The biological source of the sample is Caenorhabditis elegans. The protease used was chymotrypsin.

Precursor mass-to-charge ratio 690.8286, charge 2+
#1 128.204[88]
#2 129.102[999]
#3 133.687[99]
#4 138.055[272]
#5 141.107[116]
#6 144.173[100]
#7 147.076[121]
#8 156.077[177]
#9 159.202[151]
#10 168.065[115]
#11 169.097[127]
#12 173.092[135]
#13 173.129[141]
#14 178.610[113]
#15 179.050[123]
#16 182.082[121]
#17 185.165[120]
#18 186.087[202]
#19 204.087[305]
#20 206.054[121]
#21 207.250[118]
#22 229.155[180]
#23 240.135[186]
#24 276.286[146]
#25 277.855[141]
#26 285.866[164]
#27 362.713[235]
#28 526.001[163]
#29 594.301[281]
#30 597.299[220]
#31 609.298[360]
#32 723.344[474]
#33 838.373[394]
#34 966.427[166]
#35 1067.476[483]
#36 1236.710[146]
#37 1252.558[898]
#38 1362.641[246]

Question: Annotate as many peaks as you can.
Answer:
y1 +Y	182.082
y5	594.301
y6 +E	723.344
y7 +D	838.373
y8 +Q	966.427
y9 +T	1067.476
y11 +GQ	1252.558
b2-NH3	169.097

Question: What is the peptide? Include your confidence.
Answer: KGQTQDEARANY (0.99)

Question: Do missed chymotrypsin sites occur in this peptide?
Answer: No.

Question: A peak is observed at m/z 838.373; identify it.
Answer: That's y7 at m/z 838.373, in other words the last 7 residues (DEARANY), charge 1+.

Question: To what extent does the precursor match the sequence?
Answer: Since the calculated m/z is 690.8288, the error works out to -0.2 ppm.